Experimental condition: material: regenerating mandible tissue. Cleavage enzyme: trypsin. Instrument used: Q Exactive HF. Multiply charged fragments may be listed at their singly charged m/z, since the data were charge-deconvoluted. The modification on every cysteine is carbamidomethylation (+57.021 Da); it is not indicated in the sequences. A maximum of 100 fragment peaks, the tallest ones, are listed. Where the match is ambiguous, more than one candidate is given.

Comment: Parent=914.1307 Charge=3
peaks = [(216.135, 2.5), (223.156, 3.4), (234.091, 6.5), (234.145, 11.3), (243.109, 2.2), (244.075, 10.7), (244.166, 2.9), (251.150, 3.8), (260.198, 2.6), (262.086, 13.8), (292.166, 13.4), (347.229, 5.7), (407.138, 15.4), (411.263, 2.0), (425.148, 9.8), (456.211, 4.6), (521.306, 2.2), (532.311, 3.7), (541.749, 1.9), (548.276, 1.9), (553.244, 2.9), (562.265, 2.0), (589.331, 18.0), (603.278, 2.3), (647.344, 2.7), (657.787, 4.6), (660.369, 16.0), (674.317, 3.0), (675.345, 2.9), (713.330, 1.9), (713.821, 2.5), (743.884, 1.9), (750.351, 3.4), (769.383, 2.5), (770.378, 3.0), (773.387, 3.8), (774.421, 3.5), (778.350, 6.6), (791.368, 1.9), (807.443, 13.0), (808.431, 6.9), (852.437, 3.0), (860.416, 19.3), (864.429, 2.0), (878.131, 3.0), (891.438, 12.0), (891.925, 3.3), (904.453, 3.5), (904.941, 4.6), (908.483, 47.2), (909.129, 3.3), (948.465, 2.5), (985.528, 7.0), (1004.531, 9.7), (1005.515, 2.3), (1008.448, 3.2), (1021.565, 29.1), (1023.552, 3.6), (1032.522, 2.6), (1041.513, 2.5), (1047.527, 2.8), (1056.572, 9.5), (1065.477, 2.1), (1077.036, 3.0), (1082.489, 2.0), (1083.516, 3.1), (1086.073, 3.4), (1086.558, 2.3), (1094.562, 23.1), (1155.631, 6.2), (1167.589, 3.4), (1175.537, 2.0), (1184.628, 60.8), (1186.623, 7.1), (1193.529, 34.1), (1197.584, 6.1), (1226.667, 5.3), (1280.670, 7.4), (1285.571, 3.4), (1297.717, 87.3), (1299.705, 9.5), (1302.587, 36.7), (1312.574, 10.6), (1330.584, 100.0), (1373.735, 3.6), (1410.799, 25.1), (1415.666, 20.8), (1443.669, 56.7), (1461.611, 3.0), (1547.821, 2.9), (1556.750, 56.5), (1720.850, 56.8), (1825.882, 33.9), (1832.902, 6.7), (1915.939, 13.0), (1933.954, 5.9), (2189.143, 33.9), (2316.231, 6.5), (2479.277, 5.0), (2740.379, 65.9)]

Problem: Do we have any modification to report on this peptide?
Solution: No, none.

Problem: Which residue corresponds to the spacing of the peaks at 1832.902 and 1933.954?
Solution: They sit 101.052 apart, and that matches threonine (T) (residue mass 101.048).

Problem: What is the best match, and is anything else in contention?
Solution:
  CTYKPTQEGQHIIYITFAGGQISK - 99%

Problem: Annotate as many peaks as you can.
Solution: 1330.584 [b11], 1297.717 [y12], 2740.379 [prec], 1184.628 [y11], 1443.669 [b12], 1556.750 [b13], 908.483 [y9], 1302.587 [a11], 1193.529 [b10], 1021.565 [y10], 1410.799 [y13], 1094.562 [y20^2+], 1415.666 [a12], 860.416 [b14^2+], 589.331 [y6], 660.369 [y7], 407.138 [b3-H2O], 262.086 [b2], 292.166 [internal-YK], 1915.939 [b16-H2O], 807.443 [y8], 234.145 [y2], 244.075 [b2-H2O], 1312.574 [b11-H2O], 425.148 [b3], 1004.531 [y10-NH3], 1832.902 [b15], 2316.231 [y21], 234.091 [a2], 1197.584 [b21^2+], 1933.954 [b16], 347.229 [y3], 2479.277 [y22], 456.211 [internal-PTQE], 251.150 [internal-HI], 532.311 [y5], 223.156 [internal-HI-CO], 1086.073 [y20-NH3^2+], 1167.589 [y11-NH3], 1008.448 [b8], 770.378 [b13-NH3^2+], 553.244 [b4], 216.135 [y2-H2O], 713.821 [b12-NH3^2+], 243.109 [internal-GGQ], 1065.477 [b9], 713.330 [b12-H2O^2+]

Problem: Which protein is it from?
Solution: Filamin-A isoform X1 (flna, A0A8M3AYA1), residues 446 to 469.

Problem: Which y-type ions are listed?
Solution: y2, y3, y5, y6, y7, y8, y9, y10, y11, y12, y13, y20, y21 and y22.

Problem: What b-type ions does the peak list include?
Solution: b2, b3, b4, b8, b9, b10, b11, b12, b13, b14, b15, b16 and b21.

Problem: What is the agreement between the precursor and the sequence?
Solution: From the calculated m/z, 914.1303, an error of +0.5 ppm follows.